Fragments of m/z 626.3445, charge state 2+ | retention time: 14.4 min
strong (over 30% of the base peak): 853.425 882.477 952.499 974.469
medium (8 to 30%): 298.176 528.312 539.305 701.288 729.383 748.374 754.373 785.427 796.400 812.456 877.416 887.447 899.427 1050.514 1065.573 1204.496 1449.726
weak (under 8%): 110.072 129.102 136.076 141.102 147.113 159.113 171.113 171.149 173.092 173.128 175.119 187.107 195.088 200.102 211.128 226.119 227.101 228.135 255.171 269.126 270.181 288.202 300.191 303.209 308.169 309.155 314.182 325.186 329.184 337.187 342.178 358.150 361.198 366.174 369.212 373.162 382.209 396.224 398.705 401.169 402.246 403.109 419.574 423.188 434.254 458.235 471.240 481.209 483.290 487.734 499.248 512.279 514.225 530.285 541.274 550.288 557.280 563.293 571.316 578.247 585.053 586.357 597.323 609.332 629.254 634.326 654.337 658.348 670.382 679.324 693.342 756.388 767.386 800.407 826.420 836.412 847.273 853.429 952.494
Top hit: SVLVGAADHNLR
Confidence: very strong
Mods: none; Chemical formula: C53H90N18O17; Calculated monoisotopic mass: 1250.6731 Da; Error: +1.0 ppm; Matched intensity: 14%; Backbone bonds with an ion: 9 of 11; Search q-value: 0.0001; Protein: Pre-mRNA-processing factor 19 (CHLRE_02g073650v5, A8I9S6); Protein positions: 485-496; Observed mass: 1250.674 Da; Residues the ladder does not order: S1-V2
Fragment matches: 110.072 Imm-H, 159.113 a2, 175.119 y1, 187.107 b2, 288.202 y2, 300.191 b3, 398.705 y7 2+, 402.246 y3, 530.285 b11-H2O 2+, 539.305 y4, 654.337 y5, 796.400 y7, 853.429 y8, 952.494 y9, 1065.573 y10
Likely co-fragmented peptide: VVYGHLDDPENAEMKR [z=3] - 434.254 y3, 563.293 y4, 748.374 y6, 877.416 y7, 899.427 b8, 974.469 y8

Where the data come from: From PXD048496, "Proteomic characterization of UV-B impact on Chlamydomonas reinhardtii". Biological source: Chlamydomonas reinhardtii. Sample conditions: material: cells, membrane-enriched pellet; treatment: control (UV-B blocked); time: 16 h; medium: High Salt Medium. The protease here was trypsin. Data were collected on Q Exactive HF.